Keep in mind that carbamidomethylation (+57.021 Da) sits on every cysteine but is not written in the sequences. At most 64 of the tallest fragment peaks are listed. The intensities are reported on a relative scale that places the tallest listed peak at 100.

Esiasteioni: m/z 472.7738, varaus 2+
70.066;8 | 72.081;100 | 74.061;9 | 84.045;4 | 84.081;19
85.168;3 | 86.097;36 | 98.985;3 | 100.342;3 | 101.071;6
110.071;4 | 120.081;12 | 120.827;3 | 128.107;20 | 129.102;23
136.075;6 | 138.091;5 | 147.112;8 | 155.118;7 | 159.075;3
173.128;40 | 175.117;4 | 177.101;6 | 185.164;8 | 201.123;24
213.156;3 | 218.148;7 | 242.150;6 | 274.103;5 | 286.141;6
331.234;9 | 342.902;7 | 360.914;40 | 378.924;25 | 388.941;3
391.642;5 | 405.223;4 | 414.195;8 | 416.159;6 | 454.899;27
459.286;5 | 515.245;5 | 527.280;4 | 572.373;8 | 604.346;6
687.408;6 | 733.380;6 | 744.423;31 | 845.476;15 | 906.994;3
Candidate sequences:
1) VTGDLQIAK 99%
Elemental formula: C41H73N11O14
Theoretical neutral mass: 943.5338 Da
Share of listed intensity explained: 61%
From protein: Ribosome-binding factor A (rbfA, A0ABM5LWF5)
Neutral mass: 943.533 Da
Ions assigned: imm. V at 72.081 | imm. T at 74.061 | imm. Q-NH3 at 84.045 | imm. K-NH3 at 84.081 | imm. L/I at 86.097 | imm. Q at 101.071 | y1-H2O at 129.102 | y1 at 147.112 | TG internal at 159.075 | a2 at 173.128 | b2 at 201.123 | y2 at 218.148 | LQ internal at 242.150 | TGD internal at 274.103 | GDL internal at 286.141 | y3 at 331.234 | GDLQ internal at 414.195 | y4 at 459.286 | y5 at 572.373 | y6 at 687.408 | y7 at 744.423 | y8 at 845.476

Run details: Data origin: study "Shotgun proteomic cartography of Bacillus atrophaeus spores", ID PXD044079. Sample species: Bacillus atrophaeus ATCC 9372. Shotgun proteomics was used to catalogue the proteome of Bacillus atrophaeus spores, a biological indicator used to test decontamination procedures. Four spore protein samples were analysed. Sample conditions: strain: ATCC 9372; material: spores; extract: SDS-PAGE single band, trypsin digest. Protein cleavage by trypsin. Spectra from Q Exactive HF.